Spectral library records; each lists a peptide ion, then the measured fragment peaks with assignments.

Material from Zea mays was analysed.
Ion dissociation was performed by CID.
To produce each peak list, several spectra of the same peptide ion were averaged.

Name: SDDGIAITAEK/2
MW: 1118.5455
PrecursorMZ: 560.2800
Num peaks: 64
201.119 4
258.140 3 y2-H2O
276.151 5 y2
302.123 3
316.147 4
318.090 8 b3
343.201 5
344.142 8
347.187 4 y3
355.155 4
357.097 7 b4-H2O
357.209 6 AITA internal
375.110 17 b4
385.169 3
428.137 4
433.687 4
442.182 6
448.232 22 y4
458.213 4
460.195 14
462.212 4
470.177 3 b5-H2O
480.268 3
486.253 4
488.185 7
490.224 8
509.292 3
517.301 10
525.746 5
531.232 6
541.221 3 b6-H2O
544.253 4
551.270 5 precursor-H2O²⁺
551.751 3
552.777 4
563.267 5
577.311 38
606.314 3
614.342 4 y6-H2O
616.373 6
624.334 3
632.352 100 y6
664.340 21
664.346 18
665.317 4
737.325 9
745.435 20 y7
760.408 10
777.423 10
779.357 3
802.455 46 y8
804.467 5
811.385 9
866.371 4
876.423 3
880.404 4
892.451 16
898.412 15
899.428 3
899.474 3 y9-H2O
900.472 4
917.480 48 y9
1005.527 4
1032.502 10 y10
Assignment confidence: very strong, 99%

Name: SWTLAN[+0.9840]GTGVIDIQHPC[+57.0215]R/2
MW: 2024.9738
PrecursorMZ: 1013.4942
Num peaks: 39
246.118 37 a2
274.114 33 b2
357.150 28 b3-H2O
375.162 71 b3
432.194 100 y3
442.238 18
470.232 32 b4-H2O
488.241 23 b4
541.270 44 b5-H2O
559.283 23 b5
569.249 53 y4
674.308 22 b6
676.833 24 y12²⁺
697.308 48 y5
698.326 26
770.361 41
810.394 47 y6
814.373 34 b8-H2O
826.403 21 y15²⁺
832.369 17 b8
853.376 18
868.416 25 y16-NH3²⁺
876.934 30 y16²⁺
877.432 36 y16²⁺ isotope
889.394 14 b9
925.416 58 y7
989.474 17
1004.482 33 precursor-H2O²⁺
1005.479 54
1005.966 54
1038.501 45 y8
1039.522 28
1194.590 32 y10
1195.620 25
1295.646 13 y11
1354.667 18
1467.682 30 y13
1538.706 12 y14
1539.738 9
Assignment confidence: very strong, 99%

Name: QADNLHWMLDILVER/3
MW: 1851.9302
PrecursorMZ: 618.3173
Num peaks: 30
403.223 48 y3
452.202 9
516.307 100 y4
524.238 17 b5-H2O
525.226 9 b5-NH3
546.749 12 b9-NH3²⁺
603.760 28 b10-H2O²⁺
608.370 6
612.306 47 precursor-H2O³⁺
612.637 94 precursor-NH3³⁺
629.393 38 y5
635.290 9
656.330 13 y10²⁺
662.278 21 b6-NH3
684.290 9
715.432 9
744.416 58 y6
827.413 27 y13²⁺
828.918 16
848.365 21 b7-NH3
857.502 42 y7
862.942 24 y14²⁺
863.430 13 y14²⁺ isotope
979.405 28 b8-NH3
980.386 14
989.540 24
1174.624 12 y9
1207.512 4 b10-NH3
1208.498 15
1209.531 6
Assignment confidence: very strong, 99%